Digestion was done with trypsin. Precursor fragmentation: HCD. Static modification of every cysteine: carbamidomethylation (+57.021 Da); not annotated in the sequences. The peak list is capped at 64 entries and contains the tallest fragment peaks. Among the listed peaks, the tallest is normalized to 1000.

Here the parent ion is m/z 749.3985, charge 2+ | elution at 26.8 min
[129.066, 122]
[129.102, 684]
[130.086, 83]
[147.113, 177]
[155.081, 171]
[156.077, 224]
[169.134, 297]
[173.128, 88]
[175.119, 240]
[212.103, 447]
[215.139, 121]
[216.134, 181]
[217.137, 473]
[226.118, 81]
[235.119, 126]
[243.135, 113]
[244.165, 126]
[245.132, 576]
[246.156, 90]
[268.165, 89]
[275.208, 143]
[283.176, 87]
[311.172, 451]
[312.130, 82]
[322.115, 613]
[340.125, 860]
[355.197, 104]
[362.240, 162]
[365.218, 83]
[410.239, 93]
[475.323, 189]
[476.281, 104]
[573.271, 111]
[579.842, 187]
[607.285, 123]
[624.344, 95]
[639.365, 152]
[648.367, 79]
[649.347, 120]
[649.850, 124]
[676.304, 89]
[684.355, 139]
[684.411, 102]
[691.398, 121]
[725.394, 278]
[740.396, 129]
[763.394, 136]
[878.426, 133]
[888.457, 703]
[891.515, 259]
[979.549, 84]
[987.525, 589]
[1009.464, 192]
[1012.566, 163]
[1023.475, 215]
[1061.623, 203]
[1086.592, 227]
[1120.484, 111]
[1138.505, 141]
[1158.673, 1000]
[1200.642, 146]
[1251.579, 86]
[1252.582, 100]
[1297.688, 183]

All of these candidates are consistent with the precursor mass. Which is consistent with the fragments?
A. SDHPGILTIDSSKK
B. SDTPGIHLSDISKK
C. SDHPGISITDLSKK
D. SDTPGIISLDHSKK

SDHPGISITDLSKK, listed as C. In terms of matched b and y ions, the counts are 10 for A, 6 for B, 13 for C and 5 for D.

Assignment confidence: high
Explained peaks:
1158.67 → y11
340.13 → b3
129.10 → y1-H2O
322.12 → b3-H2O
891.52 → y8
1023.48 → b10
1061.62 → y10
475.32 → y4
579.84 → y11^2
147.11 → y1
362.24 → y3
639.37 → y12-H2O^2
275.21 → y2
740.40 → prec-H2O^2
607.29 → b6
691.40 → y6
355.20 → internal PGIS
268.17 → internal PGI
676.30 → b7-H2O
130.09 → y1-NH3
312.13 → a3
648.37 → y12^2